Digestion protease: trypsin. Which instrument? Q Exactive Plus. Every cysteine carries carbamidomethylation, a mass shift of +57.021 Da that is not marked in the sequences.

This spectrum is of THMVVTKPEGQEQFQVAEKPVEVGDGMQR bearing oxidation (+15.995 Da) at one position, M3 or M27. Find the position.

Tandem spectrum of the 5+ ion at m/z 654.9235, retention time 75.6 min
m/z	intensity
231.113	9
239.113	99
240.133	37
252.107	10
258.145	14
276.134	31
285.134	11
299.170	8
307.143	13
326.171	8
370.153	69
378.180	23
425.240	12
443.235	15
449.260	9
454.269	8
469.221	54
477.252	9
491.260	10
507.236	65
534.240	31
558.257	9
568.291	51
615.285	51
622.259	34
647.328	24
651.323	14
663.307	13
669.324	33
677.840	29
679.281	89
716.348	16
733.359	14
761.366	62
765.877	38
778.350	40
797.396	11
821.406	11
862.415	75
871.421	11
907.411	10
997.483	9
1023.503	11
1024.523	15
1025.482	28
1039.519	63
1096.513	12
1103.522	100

Looking at b(3) at 370.153, y(6) at 679.281 and y(10) at 1103.522, the match is with M27, not with M3. The modification resides on M27; written in full, THMVVTKPEGQEQFQVAEKPVEVGDGM(ox)QR.

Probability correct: 99%
Assignments: 239.113 -> b(2), 240.133 -> internal-EK-H2O, 258.145 -> internal-EK, 276.134 -> internal-QF, 299.170 -> internal-QVA, 326.171 -> b(6)-H2O 2+, 370.153 -> b(3), 425.240 -> internal-PVEV, 443.235 -> y(4)-CH4SO, 454.269 -> internal-EKPV, 469.221 -> b(4), 507.236 -> y(4), 568.291 -> b(5), 615.285 -> y(6)-CH4SO, 622.259 -> y(5), 651.323 -> precursor-H2O 5+, 669.324 -> b(12) 2+, 679.281 -> y(6), 716.348 -> y(13) 2+, 733.359 -> b(13) 2+, 765.877 -> y(14) 2+, 778.350 -> y(7), 821.406 -> y(15)-NH3 2+, 862.415 -> b(15)-NH3 2+, 1039.519 -> y(10)-CH4SO, 1103.522 -> y(10)